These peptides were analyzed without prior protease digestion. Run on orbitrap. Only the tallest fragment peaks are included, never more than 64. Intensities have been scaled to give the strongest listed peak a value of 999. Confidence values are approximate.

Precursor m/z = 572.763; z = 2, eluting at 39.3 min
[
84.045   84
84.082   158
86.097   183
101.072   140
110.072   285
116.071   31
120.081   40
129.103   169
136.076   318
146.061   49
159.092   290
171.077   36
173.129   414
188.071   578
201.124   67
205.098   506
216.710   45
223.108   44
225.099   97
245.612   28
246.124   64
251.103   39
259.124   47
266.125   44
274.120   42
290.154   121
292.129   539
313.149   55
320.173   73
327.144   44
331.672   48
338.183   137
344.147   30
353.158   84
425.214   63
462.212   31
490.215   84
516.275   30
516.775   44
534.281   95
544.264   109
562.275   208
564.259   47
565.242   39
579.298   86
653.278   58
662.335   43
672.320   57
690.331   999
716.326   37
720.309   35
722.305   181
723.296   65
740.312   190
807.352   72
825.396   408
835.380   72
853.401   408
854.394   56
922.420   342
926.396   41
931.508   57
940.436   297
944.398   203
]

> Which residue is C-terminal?
The residue is tryptophan (W).

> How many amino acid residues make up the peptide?
Residue count: 9.

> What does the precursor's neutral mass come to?
1143.511 Da, where the mass equals 2 times (m/z − 1.00728).

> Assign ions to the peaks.
Imm-Q-NH3 84.05; Imm-L/I 86.10; Imm-Q 101.07; Imm-H 110.07; Imm-Y 136.08; Imm-W 159.09; a2 173.13; b2 201.12; y1 205.10; int(YS-CO) 223.11; int(HS) 225.10; int(YS) 251.10; int(HQ) 266.13; y2-H2O 274.12; y2 292.13; b3-H2O 320.17; b3 338.18; int(SHQ) 353.16; b4 425.21; b8-NH3++ 462.21; int(HSHQ) 490.22; a5 534.28; b5-H2O 544.26; b5 562.28; y4-H2O 565.24; a6 662.34; b6-H2O 672.32; b6 690.33; y5 720.31; y6 807.35; a7 825.40; b7-H2O 835.38; b7 853.40; b8-H2O 922.42; y7-H2O 926.40; b8 940.44; y7 944.40

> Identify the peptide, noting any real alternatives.
SLHSHQYSW (prob. 99%)